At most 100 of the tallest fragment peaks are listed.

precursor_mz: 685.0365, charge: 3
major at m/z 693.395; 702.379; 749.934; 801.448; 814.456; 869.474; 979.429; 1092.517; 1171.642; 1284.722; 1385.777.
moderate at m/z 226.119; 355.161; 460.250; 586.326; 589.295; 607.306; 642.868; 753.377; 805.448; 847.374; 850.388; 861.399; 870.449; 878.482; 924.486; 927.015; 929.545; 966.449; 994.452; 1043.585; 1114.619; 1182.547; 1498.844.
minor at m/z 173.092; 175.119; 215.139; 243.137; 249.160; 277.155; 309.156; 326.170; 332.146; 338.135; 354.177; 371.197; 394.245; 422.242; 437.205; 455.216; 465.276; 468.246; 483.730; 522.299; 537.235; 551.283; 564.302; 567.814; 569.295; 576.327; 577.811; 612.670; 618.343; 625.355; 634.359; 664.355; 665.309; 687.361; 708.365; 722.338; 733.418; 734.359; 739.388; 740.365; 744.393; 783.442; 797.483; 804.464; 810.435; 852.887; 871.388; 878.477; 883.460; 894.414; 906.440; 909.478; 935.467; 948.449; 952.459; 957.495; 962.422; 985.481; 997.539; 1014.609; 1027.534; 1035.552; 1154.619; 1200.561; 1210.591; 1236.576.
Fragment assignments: y1 +R 175.119 | y4 +GLD 460.250 | y5 +E 589.295 | y6 +I 702.379 | y7 +V 801.448 | y8 +K 929.545 | y8^2 465.276 | y9 +N 1043.585 | y9^2 522.299 | y10 +A 1114.619 | y11 +G 1171.642 | y11^2 586.326 | y12 +L 1284.722 | y12^2 642.868 | y13 +T 1385.777 | y13^2 693.395 | y14 +I 1498.844 | y14^2 749.934 | y15^2 +E 814.456 | y16^2 +Q 878.482 | y17^2 +P 927.015 | y17^3 618.343 | y7-H2O 783.442 | y11-NH3 1154.619 | y11-NH3^2 577.811 | y12-NH3^2 634.359 | y15-H2O^2 805.448 | y16-H2O^2 869.474 | b5-H2O 537.235 | a2 173.092 | int IT 215.139 | int PQ 226.119 | int PQE 355.161 | int PQEI 468.246 | int PQEIT 569.295
Peptide: EAPQEITLGANKVIEGLDR
Estimated confidence: 99%
Modified residues: none; Theoretical neutral mass: 2052.0851 Da; Explained intensity: 64%; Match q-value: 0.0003; Protein: Peptidyl-prolyl cis-trans isomerase FKBP10 (Fkbp10, Q61576); Position in protein: 422-440; Measured neutral mass: 2052.088 Da; Residues whose order the peaks leave open: E1-A2, G16-D18

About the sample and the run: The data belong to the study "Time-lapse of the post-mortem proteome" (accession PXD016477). organism=Mus musculus. Experimental condition: strain: CBB6F1; material: mandible (dentary); genotype: wild type; treatment: post-mortem at 21 °C; time: 24 h post-mortem. Protein digestion was performed with trypsin. Instrument: Q Exactive.